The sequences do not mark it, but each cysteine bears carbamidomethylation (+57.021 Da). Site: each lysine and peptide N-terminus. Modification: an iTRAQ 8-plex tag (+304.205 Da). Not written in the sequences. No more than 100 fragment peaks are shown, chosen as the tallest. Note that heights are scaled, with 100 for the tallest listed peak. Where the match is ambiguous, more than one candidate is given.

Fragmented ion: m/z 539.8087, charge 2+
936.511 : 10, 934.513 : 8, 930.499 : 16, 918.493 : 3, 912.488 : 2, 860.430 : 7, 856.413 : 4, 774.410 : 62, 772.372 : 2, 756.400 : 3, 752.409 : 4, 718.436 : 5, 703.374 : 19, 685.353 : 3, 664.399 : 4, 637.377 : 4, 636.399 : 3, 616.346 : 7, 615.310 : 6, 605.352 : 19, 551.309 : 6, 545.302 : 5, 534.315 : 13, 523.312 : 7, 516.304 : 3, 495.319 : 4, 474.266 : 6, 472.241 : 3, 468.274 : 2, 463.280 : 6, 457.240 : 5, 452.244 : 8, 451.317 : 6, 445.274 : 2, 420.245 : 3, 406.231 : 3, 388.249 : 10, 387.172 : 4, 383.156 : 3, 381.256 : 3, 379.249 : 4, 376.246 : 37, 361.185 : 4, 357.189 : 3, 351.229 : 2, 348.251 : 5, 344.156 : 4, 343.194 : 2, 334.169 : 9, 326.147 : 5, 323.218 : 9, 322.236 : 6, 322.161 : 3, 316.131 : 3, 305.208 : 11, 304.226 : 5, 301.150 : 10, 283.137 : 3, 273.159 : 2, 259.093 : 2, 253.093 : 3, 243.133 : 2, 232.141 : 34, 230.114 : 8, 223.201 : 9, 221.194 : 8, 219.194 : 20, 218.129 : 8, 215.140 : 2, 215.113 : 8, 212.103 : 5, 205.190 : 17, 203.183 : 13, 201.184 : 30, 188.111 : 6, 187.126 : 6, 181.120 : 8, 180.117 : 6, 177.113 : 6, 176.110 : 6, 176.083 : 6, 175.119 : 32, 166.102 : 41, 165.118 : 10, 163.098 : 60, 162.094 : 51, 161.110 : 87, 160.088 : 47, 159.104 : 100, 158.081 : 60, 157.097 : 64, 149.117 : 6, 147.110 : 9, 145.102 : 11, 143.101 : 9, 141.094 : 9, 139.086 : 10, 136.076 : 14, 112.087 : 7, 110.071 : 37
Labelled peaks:
175.12: y(1)
232.14: y(2)
361.19: y(3)
474.27: y(4)
545.30: y(5)
273.16: y(5) 2+
616.35: y(6)
703.37: y(7)
376.25: b(1)
463.28: b(2)
534.32: b(3)
605.35: b(4)
718.44: b(5)
215.11: y(2)-NH3
344.16: y(3)-NH3
457.24: y(4)-NH3
685.35: y(7)-H2O
445.27: b(2)-H2O
516.30: b(3)-H2O
348.25: a(1)
112.09: R-NH3 immonium
Best candidate: ASAALEGR (0.99)
Modified residues: only the fixed ones; Formula: C38[13C]7H79N14[15N]O15; Backbone bonds with an ion: 7 of 7; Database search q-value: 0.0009; Taxon: Phaeodactylum tricornutum; Residues whose order the peaks leave open: none

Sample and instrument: Source organism: Phaeodactylum tricornutum. Sample conditions: material: cells. Digestion enzyme: trypsin. The mass spectrometer used for acquisition was LTQ Orbitrap Velos.